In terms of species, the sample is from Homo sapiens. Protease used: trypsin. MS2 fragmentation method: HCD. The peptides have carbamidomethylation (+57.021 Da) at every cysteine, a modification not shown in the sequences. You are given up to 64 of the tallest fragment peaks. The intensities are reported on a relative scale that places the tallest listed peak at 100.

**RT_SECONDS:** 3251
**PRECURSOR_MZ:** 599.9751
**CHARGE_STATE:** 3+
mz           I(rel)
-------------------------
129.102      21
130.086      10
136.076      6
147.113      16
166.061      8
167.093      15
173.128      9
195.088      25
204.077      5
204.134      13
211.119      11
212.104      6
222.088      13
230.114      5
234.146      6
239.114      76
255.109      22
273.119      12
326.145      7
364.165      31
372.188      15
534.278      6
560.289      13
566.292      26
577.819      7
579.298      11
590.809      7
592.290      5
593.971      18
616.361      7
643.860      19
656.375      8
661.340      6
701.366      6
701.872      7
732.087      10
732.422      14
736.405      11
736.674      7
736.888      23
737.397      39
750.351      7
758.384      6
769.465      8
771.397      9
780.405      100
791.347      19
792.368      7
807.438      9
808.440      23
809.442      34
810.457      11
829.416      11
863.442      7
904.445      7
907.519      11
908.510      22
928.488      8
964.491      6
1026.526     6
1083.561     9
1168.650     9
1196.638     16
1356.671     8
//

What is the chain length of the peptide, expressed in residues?
It has 16 residues.

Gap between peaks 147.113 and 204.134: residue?
The peaks are 57.021 apart, matching glycine (G) with residue mass 57.021.

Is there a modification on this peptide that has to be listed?
Modifications to report: none.

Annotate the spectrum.
147.113 is y1, 204.134 is y2, 364.165 is y3, 534.278 is y5, 791.347 is y7, 904.445 is y8, 643.860 is y11++, 701.366 is y12++, 736.888 is y13++, 780.405 is y14++, 566.292 is y15+++, 239.114 is b2, 326.145 is b3, 661.340 is b12++, 129.102 is y1-H2O, 130.086 is y1-NH3, 771.397 is y14-H2O++, 211.119 is a2, 593.971 is precursor-H2O+++, 701.872 is y12++ iso1

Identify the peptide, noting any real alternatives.
THSADLLRLPCGICGK (prob. 99%)